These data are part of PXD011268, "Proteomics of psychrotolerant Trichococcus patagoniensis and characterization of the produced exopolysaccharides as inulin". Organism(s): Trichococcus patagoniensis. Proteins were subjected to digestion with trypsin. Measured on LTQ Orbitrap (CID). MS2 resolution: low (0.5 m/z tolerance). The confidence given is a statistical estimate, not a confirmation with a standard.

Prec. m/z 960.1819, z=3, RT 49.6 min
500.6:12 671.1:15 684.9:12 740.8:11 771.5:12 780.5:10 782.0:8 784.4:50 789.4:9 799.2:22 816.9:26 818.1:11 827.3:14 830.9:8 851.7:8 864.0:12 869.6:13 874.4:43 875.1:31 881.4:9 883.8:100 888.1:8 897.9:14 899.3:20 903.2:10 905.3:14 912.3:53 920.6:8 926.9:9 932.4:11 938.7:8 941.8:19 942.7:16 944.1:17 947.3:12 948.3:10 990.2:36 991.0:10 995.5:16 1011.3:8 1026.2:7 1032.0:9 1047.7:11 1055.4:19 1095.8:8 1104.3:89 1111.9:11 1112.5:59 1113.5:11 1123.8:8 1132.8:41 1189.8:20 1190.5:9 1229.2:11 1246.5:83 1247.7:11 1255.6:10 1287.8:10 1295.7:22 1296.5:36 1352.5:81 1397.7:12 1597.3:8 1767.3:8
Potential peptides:
1. M[Oxidation]HM[Oxidation]TGQVPAGNVLIDGIGVGDIGNIVLR (99%)
Modified residues: oxidation on M1 and oxidation on M3
Precursor mass error: +13.8 ppm
Intensity explained: 62%
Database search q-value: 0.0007
Protein match: Ribonuclease J (rnj, A0A2T5IRE2)
Protein positions: 426-453
Protein's organism: Trichococcus patagoniensis
Order taken from the database: M1-V7, P8-A9, G10-L13, D15-G16, V19-G20
Marked peaks: y6 at 671.1, b13++ at 684.9, y7 at 784.4, b7-H2O or b15++ at 799.2, b16++ at 827.3, y8-H2O at 881.4, b17++ at 883.8, y8 at 899.3, b18++ at 912.3, y19++ at 947.3, b20++ at 990.2, y21++ at 1032.0, b21++ at 1047.7, y10 at 1055.4, b22++ at 1104.3, y11 at 1112.5, y11 M+1 at 1113.5, b23-H2O++ at 1123.8, b23++ at 1132.8, b24++ at 1189.8, b25++ at 1246.5, b26++ at 1296.5, b27++ at 1352.5, y14 at 1397.7